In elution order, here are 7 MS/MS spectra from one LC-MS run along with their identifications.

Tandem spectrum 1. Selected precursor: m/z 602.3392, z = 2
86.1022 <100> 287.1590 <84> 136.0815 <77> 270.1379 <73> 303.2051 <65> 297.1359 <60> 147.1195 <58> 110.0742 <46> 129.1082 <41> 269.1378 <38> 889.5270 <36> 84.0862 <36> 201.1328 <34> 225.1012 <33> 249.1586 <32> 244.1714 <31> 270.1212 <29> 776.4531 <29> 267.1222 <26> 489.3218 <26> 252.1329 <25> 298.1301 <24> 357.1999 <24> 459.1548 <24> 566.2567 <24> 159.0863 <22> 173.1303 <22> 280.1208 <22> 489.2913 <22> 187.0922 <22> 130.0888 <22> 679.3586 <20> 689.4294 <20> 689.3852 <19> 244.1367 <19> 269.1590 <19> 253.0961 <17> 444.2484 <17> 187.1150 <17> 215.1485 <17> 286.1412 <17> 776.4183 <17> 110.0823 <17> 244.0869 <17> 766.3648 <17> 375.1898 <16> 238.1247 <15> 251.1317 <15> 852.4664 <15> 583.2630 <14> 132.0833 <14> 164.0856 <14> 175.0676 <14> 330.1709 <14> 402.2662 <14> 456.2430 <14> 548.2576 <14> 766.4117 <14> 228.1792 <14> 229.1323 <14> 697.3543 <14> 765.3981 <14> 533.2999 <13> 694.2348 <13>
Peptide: QWISSISVGVK
ID confidence: 0.99
Elemental formula: C55H90N14O16
Protein's organism: Helicobacter pylori
Precursor neutral mass: 1202.664 Da
Order not fixed by the main ion series: Q1-W2, S5-I6, G9-K11
Fragment matches:
86.1022 <100> [none] 287.1590 <84> [a2] 136.0815 <77> [none] 270.1379 <73> [none] 303.2051 <65> [y3] 297.1359 <60> [b2-18] 147.1195 <58> [none] 110.0742 <46> [none] 129.1082 <41> [none] 269.1378 <38> [none] 889.5270 <36> [y9] 84.0862 <36> [none] 201.1328 <34> [none] 225.1012 <33> [none] 249.1586 <32> [none] 244.1714 <31> [none] 270.1212 <29> [none] 776.4531 <29> [y8] 267.1222 <26> [none] 489.3218 <26> [none] 252.1329 <25> [none] 298.1301 <24> [b2-17] 357.1999 <24> [none] 459.1548 <24> [none] 566.2567 <24> [none] 159.0863 <22> [none] 173.1303 <22> [none] 280.1208 <22> [none] 489.2913 <22> [y5] 187.0922 <22> [none] 130.0888 <22> [y1-17] 679.3586 <20> [none] 689.4294 <20> [y7] 689.3852 <19> [none] 244.1367 <19> [none] 269.1590 <19> [none] 253.0961 <17> [none] 444.2484 <17> [none] 187.1150 <17> [none] 215.1485 <17> [none] 286.1412 <17> [none] 776.4183 <17> [none] 110.0823 <17> [none] 244.0869 <17> [none] 766.3648 <17> [none] 375.1898 <16> [int. SSIS] 238.1247 <15> [none] 251.1317 <15> [none] 852.4664 <15> [none] 583.2630 <14> [none] 132.0833 <14> [none] 164.0856 <14> [none] 175.0676 <14> [none] 330.1709 <14> [none] 402.2662 <14> [y4] 456.2430 <14> [none] 548.2576 <14> [none] 766.4117 <14> [none] 228.1792 <14> [none] 229.1323 <14> [none] 697.3543 <14> [b6-18] 765.3981 <14> [none] 533.2999 <13> [none] 694.2348 <13> [none]

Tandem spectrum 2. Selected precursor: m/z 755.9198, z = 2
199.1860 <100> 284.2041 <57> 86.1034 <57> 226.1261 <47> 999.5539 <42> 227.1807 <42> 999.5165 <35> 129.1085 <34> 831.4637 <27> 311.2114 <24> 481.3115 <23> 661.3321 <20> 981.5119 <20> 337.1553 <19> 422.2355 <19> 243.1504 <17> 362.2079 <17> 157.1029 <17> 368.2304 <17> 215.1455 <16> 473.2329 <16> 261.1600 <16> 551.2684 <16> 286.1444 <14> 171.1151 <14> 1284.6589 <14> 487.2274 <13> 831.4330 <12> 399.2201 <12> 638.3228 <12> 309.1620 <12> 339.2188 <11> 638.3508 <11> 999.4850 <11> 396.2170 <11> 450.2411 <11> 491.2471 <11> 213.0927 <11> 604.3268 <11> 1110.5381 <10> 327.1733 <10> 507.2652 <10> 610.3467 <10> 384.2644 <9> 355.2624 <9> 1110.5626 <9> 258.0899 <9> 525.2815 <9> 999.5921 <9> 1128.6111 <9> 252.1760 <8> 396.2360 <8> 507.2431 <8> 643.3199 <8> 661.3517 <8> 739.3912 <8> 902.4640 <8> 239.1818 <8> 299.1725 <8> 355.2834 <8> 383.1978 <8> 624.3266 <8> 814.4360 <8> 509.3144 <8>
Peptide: LIGVEPAGLGLETNK
ID confidence: 0.99
Elemental formula: C67H115N17O22
Protein's organism: Helicobacter pylori
Precursor neutral mass: 1509.825 Da
Order not fixed by the main ion series: G8-L9, N14-K15
Fragment matches:
199.1860 <100> [a2] 284.2041 <57> [b3] 86.1034 <57> [none] 226.1261 <47> [none] 999.5539 <42> [y10] 227.1807 <42> [b2] 999.5165 <35> [none] 129.1085 <34> [none] 831.4637 <27> [y8] 311.2114 <24> [none] 481.3115 <23> [none] 661.3321 <20> [none] 981.5119 <20> [y10-18] 337.1553 <19> [none] 422.2355 <19> [none] 243.1504 <17> [y2-18] 362.2079 <17> [y3] 157.1029 <17> [none] 368.2304 <17> [none] 215.1455 <16> [none] 473.2329 <16> [y4-18] 261.1600 <16> [y2] 551.2684 <16> [none] 286.1444 <14> [int. GVE] 171.1151 <14> [none] 1284.6589 <14> [y13] 487.2274 <13> [none] 831.4330 <12> [none] 399.2201 <12> [int. IGVE] 638.3228 <12> [none] 309.1620 <12> [none] 339.2188 <11> [none] 638.3508 <11> [none] 999.4850 <11> [none] 396.2170 <11> [none] 450.2411 <11> [none] 491.2471 <11> [y4] 213.0927 <11> [none] 604.3268 <11> [y5] 1110.5381 <10> [none] 327.1733 <10> [none] 507.2652 <10> [none] 610.3467 <10> [none] 384.2644 <9> [none] 355.2624 <9> [none] 1110.5626 <9> [y11-18] 258.0899 <9> [none] 525.2815 <9> [none] 999.5921 <9> [none] 1128.6111 <9> [y11] 252.1760 <8> [none] 396.2360 <8> [none] 507.2431 <8> [none] 643.3199 <8> [y6-18] 661.3517 <8> [y6] 739.3912 <8> [none] 902.4640 <8> [y9] 239.1818 <8> [none] 299.1725 <8> [int. AGLG] 355.2834 <8> [none] 383.1978 <8> [int. GVEP] 624.3266 <8> [none] 814.4360 <8> [y8-17] 509.3144 <8> [int. PAGLGL]

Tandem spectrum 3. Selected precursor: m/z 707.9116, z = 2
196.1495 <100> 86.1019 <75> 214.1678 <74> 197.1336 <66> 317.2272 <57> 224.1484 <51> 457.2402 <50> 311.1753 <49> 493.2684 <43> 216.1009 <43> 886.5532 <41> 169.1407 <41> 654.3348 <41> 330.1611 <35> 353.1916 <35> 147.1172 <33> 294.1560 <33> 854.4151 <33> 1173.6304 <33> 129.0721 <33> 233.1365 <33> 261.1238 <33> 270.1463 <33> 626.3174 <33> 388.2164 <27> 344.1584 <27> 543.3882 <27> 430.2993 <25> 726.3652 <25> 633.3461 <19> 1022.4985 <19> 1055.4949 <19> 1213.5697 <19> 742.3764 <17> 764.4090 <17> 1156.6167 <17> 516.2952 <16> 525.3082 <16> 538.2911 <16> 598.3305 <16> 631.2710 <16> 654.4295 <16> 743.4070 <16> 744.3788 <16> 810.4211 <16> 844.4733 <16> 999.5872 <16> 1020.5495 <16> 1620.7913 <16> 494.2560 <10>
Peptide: QISSISQQIIGLK
ID confidence: 0.99
Elemental formula: C62H111N17O20
Precursor neutral mass: 1413.809 Da
Order not fixed by the main ion series: Q1-S4, S6-Q7, G11-L12
Fragment matches:
196.1495 <100> [none] 86.1019 <75> [none] 214.1678 <74> [none] 197.1336 <66> [none] 317.2272 <57> [y3] 224.1484 <51> [none] 457.2402 <50> [int. ISQQ] 311.1753 <49> [b3-18] 493.2684 <43> [none] 216.1009 <43> [none] 886.5532 <41> [y8] 169.1407 <41> [none] 654.3348 <41> [none] 330.1611 <35> [none] 353.1916 <35> [none] 147.1172 <33> [y1] 294.1560 <33> [none] 854.4151 <33> [b8-18] 1173.6304 <33> [none] 129.0721 <33> [none] 233.1365 <33> [none] 261.1238 <33> [none] 270.1463 <33> [none] 626.3174 <33> [none] 388.2164 <27> [none] 344.1584 <27> [int. SQQ] 543.3882 <27> [y5] 430.2993 <25> [y4] 726.3652 <25> [b7-18] 633.3461 <19> [none] 1022.4985 <19> [none] 1055.4949 <19> [none] 1213.5697 <19> [none] 742.3764 <17> [none] 764.4090 <17> [none] 1156.6167 <17> [y11-17] 516.2952 <16> [none] 525.3082 <16> [none] 538.2911 <16> [none] 598.3305 <16> [b6-18] 631.2710 <16> [none] 654.4295 <16> [y6-17] 743.4070 <16> [none] 744.3788 <16> [b7] 810.4211 <16> [none] 844.4733 <16> [none] 999.5872 <16> [y9] 1020.5495 <16> [none] 1620.7913 <16> [none] 494.2560 <10> [none]

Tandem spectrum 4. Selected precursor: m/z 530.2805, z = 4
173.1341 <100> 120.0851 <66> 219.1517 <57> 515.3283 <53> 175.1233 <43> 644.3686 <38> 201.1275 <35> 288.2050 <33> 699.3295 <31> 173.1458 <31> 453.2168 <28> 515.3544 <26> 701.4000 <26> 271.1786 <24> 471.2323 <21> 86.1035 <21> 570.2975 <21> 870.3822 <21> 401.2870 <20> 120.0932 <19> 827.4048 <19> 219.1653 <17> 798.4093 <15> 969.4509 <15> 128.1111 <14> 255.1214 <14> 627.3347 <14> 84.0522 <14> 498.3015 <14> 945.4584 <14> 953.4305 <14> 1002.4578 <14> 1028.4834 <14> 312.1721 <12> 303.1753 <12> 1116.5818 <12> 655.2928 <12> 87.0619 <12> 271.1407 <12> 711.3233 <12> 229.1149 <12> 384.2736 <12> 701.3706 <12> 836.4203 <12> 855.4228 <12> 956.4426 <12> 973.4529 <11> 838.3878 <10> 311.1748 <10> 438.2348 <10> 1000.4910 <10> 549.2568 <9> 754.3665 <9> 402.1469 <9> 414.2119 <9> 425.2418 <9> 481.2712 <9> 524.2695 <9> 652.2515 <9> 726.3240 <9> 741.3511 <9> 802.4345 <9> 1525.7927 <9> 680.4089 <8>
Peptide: SIFVEANRLDGNTGENLIR
ID confidence: 0.99
Elemental formula: C90H148N28O31
Protein's organism: Helicobacter pylori
Precursor neutral mass: 2117.093 Da
Order not fixed by the main ion series: S1-I2, F3-V4, E5-N12
Fragment matches:
173.1341 <100> [a2] 120.0851 <66> [none] 219.1517 <57> [none] 515.3283 <53> [y4] 175.1233 <43> [y1] 644.3686 <38> [y5] 201.1275 <35> [b2] 288.2050 <33> [y2] 699.3295 <31> [none] 173.1458 <31> [none] 453.2168 <28> [none] 515.3544 <26> [none] 701.4000 <26> [y6] 271.1786 <24> [y2-17] 471.2323 <21> [int. EANR] 86.1035 <21> [none] 570.2975 <21> [none] 870.3822 <21> [none] 401.2870 <20> [y3] 120.0932 <19> [none] 827.4048 <19> [y15-18(2+)] 219.1653 <17> [none] 798.4093 <15> [none] 969.4509 <15> [none] 128.1111 <14> [none] 255.1214 <14> [none] 627.3347 <14> [y5-17] 84.0522 <14> [none] 498.3015 <14> [y4-17] 945.4584 <14> [none] 953.4305 <14> [none] 1002.4578 <14> [none] 1028.4834 <14> [none] 312.1721 <12> [none] 303.1753 <12> [none] 1116.5818 <12> [none] 655.2928 <12> [none] 87.0619 <12> [none] 271.1407 <12> [none] 711.3233 <12> [none] 229.1149 <12> [none] 384.2736 <12> [y3-17] 701.3706 <12> [none] 836.4203 <12> [y15(2+)] 855.4228 <12> [none] 956.4426 <12> [y9-17] 973.4529 <11> [none] 838.3878 <10> [none] 311.1748 <10> [none] 438.2348 <10> [none] 1000.4910 <10> [none] 549.2568 <9> [none] 754.3665 <9> [none] 402.1469 <9> [none] 414.2119 <9> [none] 425.2418 <9> [none] 481.2712 <9> [none] 524.2695 <9> [none] 652.2515 <9> [none] 726.3240 <9> [none] 741.3511 <9> [none] 802.4345 <9> [y7] 1525.7927 <9> [y14-17] 680.4089 <8> [none]

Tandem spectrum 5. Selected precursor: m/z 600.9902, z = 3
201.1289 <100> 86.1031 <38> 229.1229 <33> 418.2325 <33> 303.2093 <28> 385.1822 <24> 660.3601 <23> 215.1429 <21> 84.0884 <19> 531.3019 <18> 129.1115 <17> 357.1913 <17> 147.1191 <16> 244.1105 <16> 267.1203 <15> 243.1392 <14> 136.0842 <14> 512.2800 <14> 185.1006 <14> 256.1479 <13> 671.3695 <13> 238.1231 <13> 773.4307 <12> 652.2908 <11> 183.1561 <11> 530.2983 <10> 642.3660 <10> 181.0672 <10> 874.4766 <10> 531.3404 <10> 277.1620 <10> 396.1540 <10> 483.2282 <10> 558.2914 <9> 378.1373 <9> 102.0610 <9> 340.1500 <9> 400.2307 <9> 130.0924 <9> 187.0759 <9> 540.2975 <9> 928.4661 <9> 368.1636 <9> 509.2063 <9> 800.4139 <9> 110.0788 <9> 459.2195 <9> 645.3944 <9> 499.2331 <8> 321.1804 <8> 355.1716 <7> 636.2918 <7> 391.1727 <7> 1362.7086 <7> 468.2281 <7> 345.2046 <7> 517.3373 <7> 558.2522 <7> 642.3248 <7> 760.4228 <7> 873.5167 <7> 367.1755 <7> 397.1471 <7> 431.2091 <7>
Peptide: KGEGSVLEQIDQGSILK
ID confidence: 0.90
Elemental formula: C77H133N21O28
Protein's organism: Helicobacter pylori
Precursor neutral mass: 1799.949 Da
Order not fixed by the main ion series: K1-S5, G13-K17
Fragment matches:
201.1289 <100> [none] 86.1031 <38> [none] 229.1229 <33> [none] 418.2325 <33> [none] 303.2093 <28> [none] 385.1822 <24> [none] 660.3601 <23> [none] 215.1429 <21> [none] 84.0884 <19> [none] 531.3019 <18> [none] 129.1115 <17> [none] 357.1913 <17> [none] 147.1191 <16> [none] 244.1105 <16> [none] 267.1203 <15> [none] 243.1392 <14> [none] 136.0842 <14> [none] 512.2800 <14> [b10-18(2+)] 185.1006 <14> [none] 256.1479 <13> [none] 671.3695 <13> [b7] 238.1231 <13> [none] 773.4307 <12> [none] 652.2908 <11> [none] 183.1561 <11> [none] 530.2983 <10> [a6] 642.3660 <10> [none] 181.0672 <10> [none] 874.4766 <10> [none] 531.3404 <10> [none] 277.1620 <10> [none] 396.1540 <10> [none] 483.2282 <10> [none] 558.2914 <9> [b6] 378.1373 <9> [none] 102.0610 <9> [none] 340.1500 <9> [none] 400.2307 <9> [none] 130.0924 <9> [none] 187.0759 <9> [none] 540.2975 <9> [none] 928.4661 <9> [b9] 368.1636 <9> [none] 509.2063 <9> [none] 800.4139 <9> [b8] 110.0788 <9> [none] 459.2195 <9> [b5] 645.3944 <9> [y6] 499.2331 <8> [none] 321.1804 <8> [none] 355.1716 <7> [none] 636.2918 <7> [none] 391.1727 <7> [none] 1362.7086 <7> [none] 468.2281 <7> [none] 345.2046 <7> [none] 517.3373 <7> [y5] 558.2522 <7> [none] 642.3248 <7> [none] 760.4228 <7> [y7] 873.5167 <7> [y8] 367.1755 <7> [none] 397.1471 <7> [none] 431.2091 <7> [none]

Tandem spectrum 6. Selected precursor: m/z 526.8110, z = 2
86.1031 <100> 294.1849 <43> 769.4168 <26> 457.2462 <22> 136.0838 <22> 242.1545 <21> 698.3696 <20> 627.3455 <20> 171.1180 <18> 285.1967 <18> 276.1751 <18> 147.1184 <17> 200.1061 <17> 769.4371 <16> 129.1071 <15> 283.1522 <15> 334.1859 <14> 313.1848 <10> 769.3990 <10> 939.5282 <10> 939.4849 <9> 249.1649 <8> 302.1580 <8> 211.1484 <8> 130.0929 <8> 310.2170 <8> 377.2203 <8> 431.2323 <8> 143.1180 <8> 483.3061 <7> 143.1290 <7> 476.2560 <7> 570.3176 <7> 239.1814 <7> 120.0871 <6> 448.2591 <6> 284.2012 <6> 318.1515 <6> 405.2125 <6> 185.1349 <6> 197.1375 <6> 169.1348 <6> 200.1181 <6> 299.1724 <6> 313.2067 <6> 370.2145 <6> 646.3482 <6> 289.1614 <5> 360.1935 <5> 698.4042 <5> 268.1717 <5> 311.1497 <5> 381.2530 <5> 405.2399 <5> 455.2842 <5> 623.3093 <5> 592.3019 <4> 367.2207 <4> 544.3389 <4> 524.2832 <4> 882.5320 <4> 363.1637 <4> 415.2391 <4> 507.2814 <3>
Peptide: LGIAAGLYFK
ID confidence: 0.99
Elemental formula: C52H81N11O12
Protein's organism: Helicobacter pylori
Precursor neutral mass: 1051.607 Da
Order not fixed by the main ion series: none
Fragment matches:
86.1031 <100> [none] 294.1849 <43> [y2] 769.4168 <26> [y7] 457.2462 <22> [y3] 136.0838 <22> [none] 242.1545 <21> [int. GIA] 698.3696 <20> [none] 627.3455 <20> [y5] 171.1180 <18> [b2] 285.1967 <18> [none] 276.1751 <18> [y2-18] 147.1184 <17> [y1] 200.1061 <17> [int. AAG] 769.4371 <16> [none] 129.1071 <15> [y1-18] 283.1522 <15> [none] 334.1859 <14> [int. GLY] 313.1848 <10> [none] 769.3990 <10> [none] 939.5282 <10> [y9] 939.4849 <9> [none] 249.1649 <8> [none] 302.1580 <8> [none] 211.1484 <8> [none] 130.0929 <8> [y1-17] 310.2170 <8> [none] 377.2203 <8> [none] 431.2323 <8> [none] 143.1180 <8> [a2] 483.3061 <7> [b6] 143.1290 <7> [none] 476.2560 <7> [none] 570.3176 <7> [y4] 239.1814 <7> [none] 120.0871 <6> [none] 448.2591 <6> [none] 284.2012 <6> [b3] 318.1515 <6> [none] 405.2125 <6> [int. AGLY] 185.1349 <6> [none] 197.1375 <6> [none] 169.1348 <6> [none] 200.1181 <6> [none] 299.1724 <6> [none] 313.2067 <6> [none] 370.2145 <6> [none] 646.3482 <6> [none] 289.1614 <5> [none] 360.1935 <5> [none] 698.4042 <5> [y6] 268.1717 <5> [none] 311.1497 <5> [none] 381.2530 <5> [none] 405.2399 <5> [none] 455.2842 <5> [none] 623.3093 <5> [none] 592.3019 <4> [none] 367.2207 <4> [none] 544.3389 <4> [none] 524.2832 <4> [none] 882.5320 <4> [y8] 363.1637 <4> [none] 415.2391 <4> [none] 507.2814 <3> [none]

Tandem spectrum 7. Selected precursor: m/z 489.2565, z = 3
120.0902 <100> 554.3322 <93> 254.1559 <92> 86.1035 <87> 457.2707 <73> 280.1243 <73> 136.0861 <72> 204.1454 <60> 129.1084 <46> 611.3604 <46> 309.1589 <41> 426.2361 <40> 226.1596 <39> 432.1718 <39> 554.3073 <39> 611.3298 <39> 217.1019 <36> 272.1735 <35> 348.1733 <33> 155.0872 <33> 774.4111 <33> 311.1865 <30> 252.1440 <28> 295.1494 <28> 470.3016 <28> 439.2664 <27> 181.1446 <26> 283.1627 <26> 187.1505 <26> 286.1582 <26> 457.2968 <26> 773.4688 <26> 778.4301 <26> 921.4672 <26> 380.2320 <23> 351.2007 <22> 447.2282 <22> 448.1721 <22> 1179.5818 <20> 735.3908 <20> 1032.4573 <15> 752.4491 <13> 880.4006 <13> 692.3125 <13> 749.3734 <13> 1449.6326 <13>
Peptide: GTILC(+57.02)FYGPPGVGK
ID confidence: 0.90
Elemental formula: C68H104N16O18S
Protein's organism: Helicobacter pylori
Precursor neutral mass: 1464.748 Da
Order not fixed by the main ion series: G1-C5, P10-K14
Fragment matches:
120.0902 <100> [none] 554.3322 <93> [y6] 254.1559 <92> [b3-18] 86.1035 <87> [none] 457.2707 <73> [y5] 280.1243 <73> [none] 136.0861 <72> [none] 204.1454 <60> [none] 129.1084 <46> [none] 611.3604 <46> [y7] 309.1589 <41> [int. GPPG] 426.2361 <40> [none] 226.1596 <39> [none] 432.1718 <39> [none] 554.3073 <39> [none] 611.3298 <39> [none] 217.1019 <36> [none] 272.1735 <35> [none] 348.1733 <33> [none] 155.0872 <33> [none] 774.4111 <33> [y8] 311.1865 <30> [none] 252.1440 <28> [none] 295.1494 <28> [none] 470.3016 <28> [none] 439.2664 <27> [none] 181.1446 <26> [none] 283.1627 <26> [none] 187.1505 <26> [none] 286.1582 <26> [none] 457.2968 <26> [none] 773.4688 <26> [none] 778.4301 <26> [none] 921.4672 <26> [y9] 380.2320 <23> [none] 351.2007 <22> [int. PPGV] 447.2282 <22> [none] 448.1721 <22> [none] 1179.5818 <20> [none] 735.3908 <20> [none] 1032.4573 <15> [none] 752.4491 <13> [none] 880.4006 <13> [none] 692.3125 <13> [none] 749.3734 <13> [none] 1449.6326 <13> [none]

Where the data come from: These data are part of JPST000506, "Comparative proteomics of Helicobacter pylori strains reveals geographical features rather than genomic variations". Recorded for this sample: organism: Helicobacter pylori. Protein cleavage by trypsin.